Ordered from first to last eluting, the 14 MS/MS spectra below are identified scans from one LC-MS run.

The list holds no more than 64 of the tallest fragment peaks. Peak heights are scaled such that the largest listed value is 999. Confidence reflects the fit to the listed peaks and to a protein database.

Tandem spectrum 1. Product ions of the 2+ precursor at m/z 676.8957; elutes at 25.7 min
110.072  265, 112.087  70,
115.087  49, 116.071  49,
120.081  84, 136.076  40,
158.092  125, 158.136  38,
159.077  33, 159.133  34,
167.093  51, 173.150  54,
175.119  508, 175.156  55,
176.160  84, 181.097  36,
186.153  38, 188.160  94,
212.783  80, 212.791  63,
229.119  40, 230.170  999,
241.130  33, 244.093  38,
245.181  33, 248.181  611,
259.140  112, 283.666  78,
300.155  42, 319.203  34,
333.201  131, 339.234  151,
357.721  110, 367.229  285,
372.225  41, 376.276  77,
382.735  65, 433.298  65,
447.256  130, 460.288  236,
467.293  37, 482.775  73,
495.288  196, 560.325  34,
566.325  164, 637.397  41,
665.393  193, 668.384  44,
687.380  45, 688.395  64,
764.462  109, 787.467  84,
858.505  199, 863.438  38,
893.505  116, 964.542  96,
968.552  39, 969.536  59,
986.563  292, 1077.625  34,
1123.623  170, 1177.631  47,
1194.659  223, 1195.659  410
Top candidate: (+229.16)-HQAVVEALTR
Match probability: 99%
Next best: none
Annotated peaks: 110.072 imm. H, 112.087 imm. R-NH3, 158.092 y1-NH3, 175.119 y1, 229.119 internal VE, 230.170 intact tag, 259.140 y2-NH3, 300.155 internal VEA, 339.234 a1, 367.229 b1, 372.225 y3-NH3, 382.735 b5^2, 447.256 b6^2, 460.288 y4, 467.293 a2, 482.775 b7^2, 495.288 b2, 566.325 b3, 637.397 a4, 665.393 b4, 668.384 precursor-NH3^2, 688.395 y6, 764.462 b5, 787.467 y7, 858.505 y8, 893.505 b6, 964.542 b7, 968.552 y9-H2O, 969.536 y9-NH3, 986.563 y9, 1077.625 b8

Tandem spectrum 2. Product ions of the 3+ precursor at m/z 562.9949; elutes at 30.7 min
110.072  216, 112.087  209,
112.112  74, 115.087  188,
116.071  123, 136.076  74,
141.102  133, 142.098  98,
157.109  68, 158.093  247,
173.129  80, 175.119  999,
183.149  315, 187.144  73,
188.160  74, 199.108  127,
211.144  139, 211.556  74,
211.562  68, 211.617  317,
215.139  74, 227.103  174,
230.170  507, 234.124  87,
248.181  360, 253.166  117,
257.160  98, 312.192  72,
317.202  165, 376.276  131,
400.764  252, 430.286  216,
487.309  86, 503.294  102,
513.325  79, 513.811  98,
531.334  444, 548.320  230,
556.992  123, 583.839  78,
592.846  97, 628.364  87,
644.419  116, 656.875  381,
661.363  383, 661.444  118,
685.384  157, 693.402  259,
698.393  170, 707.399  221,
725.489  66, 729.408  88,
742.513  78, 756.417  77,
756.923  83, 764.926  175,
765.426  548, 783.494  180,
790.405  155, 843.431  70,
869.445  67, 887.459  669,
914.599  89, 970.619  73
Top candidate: (+229.16)-SLTLRPEGTAGTVR
Match probability: 99%
Next best: none
Annotated peaks: 112.087 imm. R-NH3, 157.109 y1-H2O, 158.093 y1-NH3, 175.119 y1, 187.144 internal LT-CO, 199.108 internal PE-CO, 215.139 internal LT, 227.103 internal PE, 230.170 intact tag, 257.160 y2-NH3, 317.202 b1, 400.764 b5^2, 430.286 b2, 503.294 y5, 513.325 b3-H2O, 513.811 b7^2, 531.334 b3, 556.992 precursor-H2O^3, 583.839 b9-H2O^2, 592.846 b9^2, 628.364 b10^2, 644.419 b4, 656.875 b11^2, 661.363 y7, 698.393 b12-H2O^2, 707.399 b12^2, 783.494 b5-NH3, 790.405 y8, 869.445 y9-H2O, 887.459 y9

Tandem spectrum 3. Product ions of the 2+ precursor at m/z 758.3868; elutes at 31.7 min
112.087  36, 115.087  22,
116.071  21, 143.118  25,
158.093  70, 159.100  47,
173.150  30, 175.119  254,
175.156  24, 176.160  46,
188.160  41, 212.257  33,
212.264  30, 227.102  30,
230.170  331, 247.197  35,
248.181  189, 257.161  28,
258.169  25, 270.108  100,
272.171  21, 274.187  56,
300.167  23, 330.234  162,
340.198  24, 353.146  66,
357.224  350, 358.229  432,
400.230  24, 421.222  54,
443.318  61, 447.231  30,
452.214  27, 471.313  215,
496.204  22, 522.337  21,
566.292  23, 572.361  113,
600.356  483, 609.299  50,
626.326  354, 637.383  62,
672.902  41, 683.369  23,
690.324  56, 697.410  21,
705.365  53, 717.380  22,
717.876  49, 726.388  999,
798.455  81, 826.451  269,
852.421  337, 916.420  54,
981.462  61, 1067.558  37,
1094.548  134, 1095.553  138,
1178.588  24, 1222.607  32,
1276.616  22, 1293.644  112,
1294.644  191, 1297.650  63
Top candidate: (+229.16)-QLEPEPGDM(+15.99)VR
Match probability: 99%
Next best: none
Annotated peaks: 112.087 imm. R-NH3, 158.093 y1-NH3, 175.119 y1, 230.170 intact tag, 257.161 y2-NH3, 270.108 internal PGD, 274.187 y2, 330.234 a1, 357.224 y3-CH4SO, 358.229 b1, 421.222 y3, 443.318 a2, 471.313 b2, 496.204 internal PEPGD, 572.361 a3, 600.356 b3, 626.326 y6-CH4SO, 690.324 y6, 697.410 b4, 726.388 precursor-CH4SO^2, 798.455 a5, 826.451 b5, 852.421 y8-CH4SO, 916.420 y8, 981.462 y9-CH4SO, 1067.558 a8, 1094.548 y10-CH4SO, 1095.553 b8, 1178.588 b9-CH4SO

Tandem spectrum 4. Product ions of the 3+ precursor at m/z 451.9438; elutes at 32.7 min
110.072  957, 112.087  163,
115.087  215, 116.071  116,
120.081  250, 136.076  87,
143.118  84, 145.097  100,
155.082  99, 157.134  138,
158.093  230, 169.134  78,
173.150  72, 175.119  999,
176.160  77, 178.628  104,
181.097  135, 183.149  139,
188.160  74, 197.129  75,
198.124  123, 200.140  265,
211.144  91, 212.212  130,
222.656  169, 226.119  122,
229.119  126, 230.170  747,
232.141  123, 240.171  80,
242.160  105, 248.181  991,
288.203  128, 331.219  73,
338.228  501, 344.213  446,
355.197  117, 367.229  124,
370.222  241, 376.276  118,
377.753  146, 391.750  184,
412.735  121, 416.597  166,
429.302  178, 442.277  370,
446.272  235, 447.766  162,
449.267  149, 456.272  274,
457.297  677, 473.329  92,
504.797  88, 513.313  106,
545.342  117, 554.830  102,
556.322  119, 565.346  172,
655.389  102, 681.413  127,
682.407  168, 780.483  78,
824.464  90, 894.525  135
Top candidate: (+229.16)-NLPQVELRR
Match probability: 99%
Next best: none
Annotated peaks: 112.087 imm. R-NH3, 158.093 y1-NH3, 175.119 y1, 222.656 y3^2, 230.170 intact tag, 331.219 y2, 344.213 b1, 429.302 a2, 446.272 precursor-NH3^3, 449.267 y7^2, 457.297 b2, 556.322 y4-NH3, 655.389 y5-NH3, 682.407 b4

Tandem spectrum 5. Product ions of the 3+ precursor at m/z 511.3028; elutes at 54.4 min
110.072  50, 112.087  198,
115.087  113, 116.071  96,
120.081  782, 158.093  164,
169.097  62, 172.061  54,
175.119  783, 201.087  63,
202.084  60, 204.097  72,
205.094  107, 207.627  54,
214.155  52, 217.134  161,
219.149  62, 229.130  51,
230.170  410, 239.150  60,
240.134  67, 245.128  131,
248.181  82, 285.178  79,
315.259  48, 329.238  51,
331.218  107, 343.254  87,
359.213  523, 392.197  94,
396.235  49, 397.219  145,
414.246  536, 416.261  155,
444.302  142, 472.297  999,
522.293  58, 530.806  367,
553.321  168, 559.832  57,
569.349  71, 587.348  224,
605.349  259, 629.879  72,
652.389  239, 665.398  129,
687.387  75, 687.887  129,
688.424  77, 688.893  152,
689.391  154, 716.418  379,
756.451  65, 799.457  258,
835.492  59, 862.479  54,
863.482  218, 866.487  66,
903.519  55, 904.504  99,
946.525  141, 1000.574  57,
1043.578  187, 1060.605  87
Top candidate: (+229.16)-EIPFFVRPAAR
Match probability: 99%
Next best: none
Annotated peaks: 112.087 imm. R-NH3, 120.081 imm. F, 158.093 y1-NH3, 169.097 internal PA, 175.119 y1, 207.627 y4^2, 217.134 internal PF-CO, 229.130 y2-NH3, 230.170 intact tag, 240.134 internal PAA, 245.128 internal PF, 331.218 a1, 359.213 b1, 392.197 internal PFF, 396.235 y4-H2O, 397.219 y4-NH3, 414.246 y4, 444.302 a2, 472.297 b2, 522.293 y9-NH3^2, 530.806 y9^2, 553.321 y5-NH3, 559.832 b7^2, 569.349 b3, 587.348 y10^2, 652.389 y6-NH3, 688.424 a4, 716.418 b4, 799.457 y7-NH3, 835.492 a5, 863.482 b5, 946.525 y8-NH3, 1043.578 y9-NH3, 1060.605 y9

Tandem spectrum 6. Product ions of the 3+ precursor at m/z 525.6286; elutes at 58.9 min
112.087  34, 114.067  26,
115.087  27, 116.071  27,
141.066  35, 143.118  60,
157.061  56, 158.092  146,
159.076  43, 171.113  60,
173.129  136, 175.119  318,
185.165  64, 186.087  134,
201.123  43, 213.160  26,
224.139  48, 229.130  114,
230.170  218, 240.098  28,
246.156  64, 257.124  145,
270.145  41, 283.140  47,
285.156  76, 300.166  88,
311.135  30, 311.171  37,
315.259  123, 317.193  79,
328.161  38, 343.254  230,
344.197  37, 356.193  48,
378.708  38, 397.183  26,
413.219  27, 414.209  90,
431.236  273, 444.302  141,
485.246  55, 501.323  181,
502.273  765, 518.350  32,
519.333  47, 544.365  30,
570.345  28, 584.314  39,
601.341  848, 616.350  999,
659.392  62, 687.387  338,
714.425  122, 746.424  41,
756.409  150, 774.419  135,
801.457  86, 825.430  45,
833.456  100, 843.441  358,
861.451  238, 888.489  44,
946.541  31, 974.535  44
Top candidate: (+229.16)-AYLHSSGREIGR
Match probability: 85%
Next best: other 15%
Annotated peaks: 112.087 imm. R-NH3, 158.092 y1-NH3, 175.119 y1, 230.170 intact tag, 344.197 y6^2, 378.708 y7-H2O^2, 431.236 y8^2, 687.387 y6, 714.425 b4, 756.409 y7-H2O, 774.419 y7, 801.457 b5, 843.441 y8-H2O, 861.451 y8, 888.489 b6

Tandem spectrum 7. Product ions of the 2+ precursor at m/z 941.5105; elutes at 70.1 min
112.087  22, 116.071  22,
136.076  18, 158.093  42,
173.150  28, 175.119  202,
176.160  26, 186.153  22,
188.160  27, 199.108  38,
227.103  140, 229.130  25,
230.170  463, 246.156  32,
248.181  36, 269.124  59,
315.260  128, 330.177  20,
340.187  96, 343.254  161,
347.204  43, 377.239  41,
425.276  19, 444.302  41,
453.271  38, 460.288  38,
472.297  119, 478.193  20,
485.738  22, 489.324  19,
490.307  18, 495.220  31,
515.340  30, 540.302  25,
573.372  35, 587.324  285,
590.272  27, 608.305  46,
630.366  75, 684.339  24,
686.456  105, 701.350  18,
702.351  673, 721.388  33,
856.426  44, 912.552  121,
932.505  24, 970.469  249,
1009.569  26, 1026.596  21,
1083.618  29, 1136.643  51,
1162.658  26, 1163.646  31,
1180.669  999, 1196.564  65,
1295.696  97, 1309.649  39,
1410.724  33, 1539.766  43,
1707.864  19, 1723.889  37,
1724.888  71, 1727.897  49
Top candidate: (+229.16)-LEDDPGNPELILTAR
Match probability: 99%
Next best: none
Annotated peaks: 112.087 imm. R-NH3, 158.093 y1-NH3, 175.119 y1, 199.108 internal PE-CO, 227.103 internal PE, 229.130 y2-NH3, 230.170 intact tag, 246.156 y2, 269.124 internal PGN, 315.260 a1, 330.177 y3-NH3, 340.187 internal PEL, 343.254 b1, 347.204 y3, 444.302 a2, 453.271 internal PELI, 460.288 y4, 472.297 b2, 495.220 internal PGNPE, 573.372 y5, 587.324 b3, 608.305 internal PGNPEL, 684.339 b4-H2O, 686.456 y6, 702.351 b4, 856.426 b6, 912.552 y8, 932.505 precursor-H2O^2, 970.469 b7, 1009.569 y9-NH3, 1026.596 y9, 1083.618 y10, 1162.658 y11-H2O, 1163.646 y11-NH3, 1180.669 y11, 1196.564 b9, 1295.696 y12, 1309.649 b10, 1410.724 y13, 1539.766 y14

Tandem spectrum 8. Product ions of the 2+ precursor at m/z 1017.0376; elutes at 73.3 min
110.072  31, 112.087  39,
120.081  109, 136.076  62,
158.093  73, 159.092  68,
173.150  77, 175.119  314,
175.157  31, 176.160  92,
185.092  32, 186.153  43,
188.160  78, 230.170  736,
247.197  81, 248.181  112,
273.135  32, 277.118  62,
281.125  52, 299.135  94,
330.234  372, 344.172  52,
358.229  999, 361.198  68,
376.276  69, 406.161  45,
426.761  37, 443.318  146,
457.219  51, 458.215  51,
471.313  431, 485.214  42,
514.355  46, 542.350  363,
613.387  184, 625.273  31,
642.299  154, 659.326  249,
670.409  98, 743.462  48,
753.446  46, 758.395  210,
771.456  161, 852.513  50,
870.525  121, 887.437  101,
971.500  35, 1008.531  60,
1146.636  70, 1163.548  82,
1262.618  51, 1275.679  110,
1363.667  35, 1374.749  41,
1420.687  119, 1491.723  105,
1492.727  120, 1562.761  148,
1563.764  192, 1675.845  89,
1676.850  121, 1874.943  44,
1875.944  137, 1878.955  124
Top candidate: (+229.16)-QIAAGTVFEEVPSNWR
Match probability: 99%
Next best: none
Annotated peaks: 112.087 imm. R-NH3, 120.081 imm. F, 158.093 y1-NH3, 159.092 imm. W, 175.119 y1, 185.092 internal PS, 230.170 intact tag, 277.118 internal FE, 281.125 internal PSN-H2O, 299.135 internal PSN, 330.234 a1, 344.172 y2-NH3, 358.229 b1, 361.198 y2, 406.161 internal FEE, 443.318 a2, 458.215 y3-NH3, 471.313 b2, 485.214 internal PSNW, 514.355 a3, 542.350 b3, 613.387 b4, 642.299 y5-NH3, 659.326 y5, 670.409 b5, 743.462 a6, 753.446 b6-H2O, 758.395 y6, 771.456 b6, 852.513 b7-H2O, 870.525 b7, 887.437 y7, 1008.531 precursor-NH3^2, 1146.636 b9, 1163.548 y9, 1262.618 y10, 1275.679 b10, 1363.667 y11, 1374.749 b11, 1420.687 y12, 1491.723 y13, 1492.727 y13 13C, 1562.761 y14, 1563.764 y14 13C, 1675.845 y15, 1676.850 y15 13C

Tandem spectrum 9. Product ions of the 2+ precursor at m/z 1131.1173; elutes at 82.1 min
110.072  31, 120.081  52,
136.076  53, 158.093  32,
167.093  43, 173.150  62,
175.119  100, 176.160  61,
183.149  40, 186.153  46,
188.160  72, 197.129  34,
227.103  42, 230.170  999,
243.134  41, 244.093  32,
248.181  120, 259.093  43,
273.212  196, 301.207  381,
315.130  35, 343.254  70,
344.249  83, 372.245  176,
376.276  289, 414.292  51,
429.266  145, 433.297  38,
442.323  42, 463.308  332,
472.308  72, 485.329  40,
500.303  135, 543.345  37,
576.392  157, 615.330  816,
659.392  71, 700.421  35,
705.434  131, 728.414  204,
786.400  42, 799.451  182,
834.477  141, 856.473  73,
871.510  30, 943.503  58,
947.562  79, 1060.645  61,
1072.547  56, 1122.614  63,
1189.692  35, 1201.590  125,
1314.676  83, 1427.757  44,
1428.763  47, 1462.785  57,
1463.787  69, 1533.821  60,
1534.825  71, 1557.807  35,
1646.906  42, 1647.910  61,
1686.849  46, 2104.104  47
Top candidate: (+229.16)-AAGADIAGSEELIEEISK(+229.16)
Match probability: 99%
Next best: none
Annotated peaks: 230.170 intact tag, 243.134 internal EL, 244.093 internal GAD, 259.093 internal EE, 273.212 a1, 301.207 b1, 315.130 internal AGAD, 344.249 a2, 372.245 b2, 376.276 y1, 429.266 b3, 463.308 y2, 472.308 a4, 500.303 b4, 576.392 y3, 615.330 b5, 700.421 a6, 705.434 y4, 728.414 b6, 799.451 b7, 834.477 y5, 856.473 b8, 943.503 b9, 947.562 y6, 1060.645 y7, 1072.547 b10, 1122.614 precursor-NH3^2, 1189.692 y8, 1201.590 b11, 1314.676 b12, 1427.757 b13, 1428.763 b13 13C, 1462.785 y11, 1463.787 y11 13C, 1533.821 y12, 1534.825 y12 13C, 1646.906 y13, 1647.910 y13 13C

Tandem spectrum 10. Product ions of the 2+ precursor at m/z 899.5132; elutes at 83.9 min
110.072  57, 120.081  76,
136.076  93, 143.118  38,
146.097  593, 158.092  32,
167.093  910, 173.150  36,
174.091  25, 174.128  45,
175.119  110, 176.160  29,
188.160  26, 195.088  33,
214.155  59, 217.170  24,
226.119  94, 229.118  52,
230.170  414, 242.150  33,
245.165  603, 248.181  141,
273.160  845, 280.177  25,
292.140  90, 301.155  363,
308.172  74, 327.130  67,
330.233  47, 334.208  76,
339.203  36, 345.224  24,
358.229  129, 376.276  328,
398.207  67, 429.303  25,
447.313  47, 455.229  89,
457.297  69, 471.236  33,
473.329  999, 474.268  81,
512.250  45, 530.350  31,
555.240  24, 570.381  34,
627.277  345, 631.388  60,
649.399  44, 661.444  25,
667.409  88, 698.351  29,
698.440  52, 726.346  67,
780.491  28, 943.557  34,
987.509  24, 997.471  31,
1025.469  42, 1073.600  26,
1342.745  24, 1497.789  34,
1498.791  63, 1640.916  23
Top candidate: (+229.16)-QVLQLGEVLDEVAR
Match probability: 90%
Next best: none
Annotated peaks: 158.092 y1-NH3, 175.119 y1, 230.170 intact tag, 330.233 a1, 345.224 y3, 358.229 b1, 429.303 a2, 457.297 b2, 474.268 y4, 570.381 b3, 698.440 b4, 987.509 y9

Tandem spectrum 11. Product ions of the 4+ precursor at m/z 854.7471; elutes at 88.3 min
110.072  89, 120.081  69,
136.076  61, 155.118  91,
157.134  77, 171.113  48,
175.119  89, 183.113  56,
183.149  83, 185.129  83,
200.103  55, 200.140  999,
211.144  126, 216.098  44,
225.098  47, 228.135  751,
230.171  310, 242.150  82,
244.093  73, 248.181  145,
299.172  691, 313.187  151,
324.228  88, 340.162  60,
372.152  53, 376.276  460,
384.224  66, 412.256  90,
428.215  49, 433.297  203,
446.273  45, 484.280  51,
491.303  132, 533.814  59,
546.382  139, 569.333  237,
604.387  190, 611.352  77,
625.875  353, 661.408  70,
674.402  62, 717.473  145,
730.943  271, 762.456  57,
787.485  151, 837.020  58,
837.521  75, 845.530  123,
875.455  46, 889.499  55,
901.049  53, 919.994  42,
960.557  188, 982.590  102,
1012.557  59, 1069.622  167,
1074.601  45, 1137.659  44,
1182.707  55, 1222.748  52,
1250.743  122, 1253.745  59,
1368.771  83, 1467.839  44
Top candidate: (+229.16)-RLNQPEVAIPLLVQVVQSQNPTTDLGK(+229.16)
Match probability: 99%
Next best: none
Annotated peaks: 230.171 intact tag, 324.228 internal IPL, 340.162 internal NQP, 376.276 y1, 433.297 y2, 484.280 b6^2, 533.814 b7^2, 546.382 y3, 569.333 b8^2, 625.875 b9^2, 661.408 y4, 674.402 b10^2, 730.943 b11^2, 762.456 y5, 787.485 b12^2, 837.020 b13^2, 837.521 b13^2 13C, 901.049 b14^2, 960.557 y7, 1074.601 y8, 1137.659 b8, 1222.748 a9, 1250.743 b9

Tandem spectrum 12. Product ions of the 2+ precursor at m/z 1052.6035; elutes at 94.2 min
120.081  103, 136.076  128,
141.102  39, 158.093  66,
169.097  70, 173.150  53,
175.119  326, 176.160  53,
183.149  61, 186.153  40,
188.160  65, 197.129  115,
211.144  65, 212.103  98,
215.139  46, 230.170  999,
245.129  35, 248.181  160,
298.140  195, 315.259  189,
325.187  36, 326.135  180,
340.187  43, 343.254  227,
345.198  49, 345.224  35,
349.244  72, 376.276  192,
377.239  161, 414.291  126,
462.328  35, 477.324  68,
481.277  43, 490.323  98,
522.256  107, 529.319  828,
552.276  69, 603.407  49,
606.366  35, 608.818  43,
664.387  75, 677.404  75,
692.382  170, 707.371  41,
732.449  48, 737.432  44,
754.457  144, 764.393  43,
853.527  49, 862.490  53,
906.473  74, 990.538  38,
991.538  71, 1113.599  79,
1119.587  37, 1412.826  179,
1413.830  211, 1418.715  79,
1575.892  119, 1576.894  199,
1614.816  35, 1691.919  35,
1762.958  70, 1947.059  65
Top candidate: (+229.16)-IADYPFTTLVPNLGVVR
Match probability: 90%
Next best: none
Annotated peaks: 120.081 imm. F, 136.076 imm. Y, 158.093 y1-NH3, 175.119 y1, 230.170 intact tag, 315.259 a1, 325.187 internal PNL, 343.254 b1, 414.291 b2, 481.277 internal PNLGV, 529.319 b3, 664.387 a4, 692.382 b4, 737.432 y7-NH3, 754.457 y7, 853.527 y8, 1412.826 y13, 1413.830 y13 13C, 1575.892 y14, 1576.894 y14 13C

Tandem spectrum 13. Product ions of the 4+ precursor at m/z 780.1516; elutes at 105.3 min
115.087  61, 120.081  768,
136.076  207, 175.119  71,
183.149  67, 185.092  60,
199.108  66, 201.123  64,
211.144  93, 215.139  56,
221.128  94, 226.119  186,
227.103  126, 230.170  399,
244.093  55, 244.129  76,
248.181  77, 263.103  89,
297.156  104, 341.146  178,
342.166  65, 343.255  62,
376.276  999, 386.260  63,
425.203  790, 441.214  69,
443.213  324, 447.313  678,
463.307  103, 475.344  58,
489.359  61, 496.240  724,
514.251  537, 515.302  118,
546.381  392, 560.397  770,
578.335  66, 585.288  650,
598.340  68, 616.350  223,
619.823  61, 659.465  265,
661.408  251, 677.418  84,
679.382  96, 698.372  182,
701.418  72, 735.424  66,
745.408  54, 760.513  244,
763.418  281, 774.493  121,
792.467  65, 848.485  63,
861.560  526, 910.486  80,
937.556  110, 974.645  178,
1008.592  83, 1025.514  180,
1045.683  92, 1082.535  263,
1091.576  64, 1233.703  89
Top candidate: (+229.16)-GVETFFDGVTFDPENPQAYLDGLK(+229.16)
Match probability: 99%
Next best: none
Annotated peaks: 120.081 imm. F, 136.076 imm. Y, 230.170 intact tag, 297.156 internal PQA, 341.146 internal PEN, 376.276 y1, 386.260 b2, 489.359 y2, 515.302 b3, 546.381 y3, 598.340 b4-H2O, 616.350 b4, 661.408 y4, 735.424 a5, 745.408 b5-H2O, 763.418 b5, 774.493 y5, 910.486 b6, 937.556 y6, 1008.592 y7, 1025.514 b7, 1082.535 b8, 1233.703 y9

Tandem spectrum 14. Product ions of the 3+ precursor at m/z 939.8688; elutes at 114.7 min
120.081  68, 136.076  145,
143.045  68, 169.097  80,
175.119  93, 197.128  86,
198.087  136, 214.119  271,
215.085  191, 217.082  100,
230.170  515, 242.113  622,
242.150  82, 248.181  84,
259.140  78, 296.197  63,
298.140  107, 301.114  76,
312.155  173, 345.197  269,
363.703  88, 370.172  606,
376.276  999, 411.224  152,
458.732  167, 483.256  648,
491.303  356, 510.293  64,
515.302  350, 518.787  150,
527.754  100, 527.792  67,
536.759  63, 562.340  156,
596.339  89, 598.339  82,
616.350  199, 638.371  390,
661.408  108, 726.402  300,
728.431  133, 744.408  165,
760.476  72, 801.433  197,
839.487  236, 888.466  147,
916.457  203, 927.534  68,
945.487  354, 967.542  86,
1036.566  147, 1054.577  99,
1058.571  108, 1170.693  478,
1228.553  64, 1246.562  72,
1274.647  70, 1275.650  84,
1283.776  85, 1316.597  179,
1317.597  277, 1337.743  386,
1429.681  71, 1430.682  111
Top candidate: (+229.16)-LYYGIQSVLTLPAELAQPELLTR
Match probability: 90%
Next best: none
Annotated peaks: 136.076 imm. Y, 175.119 y1, 230.170 intact tag, 259.140 y2-NH3, 726.402 b4, 728.431 y6, 839.487 b5, 927.534 y8, 967.542 b6, 1036.566 b7-H2O, 1054.577 b7, 1337.743 y12

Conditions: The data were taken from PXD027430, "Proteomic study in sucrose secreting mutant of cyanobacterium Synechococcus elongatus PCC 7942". The material is from Synechococcus elongatus PCC 7942 = FACHB-805. The sample: strain: PCC 7942. The enzyme used for digestion was trypsin. Spectrometer: Q Exactive HF.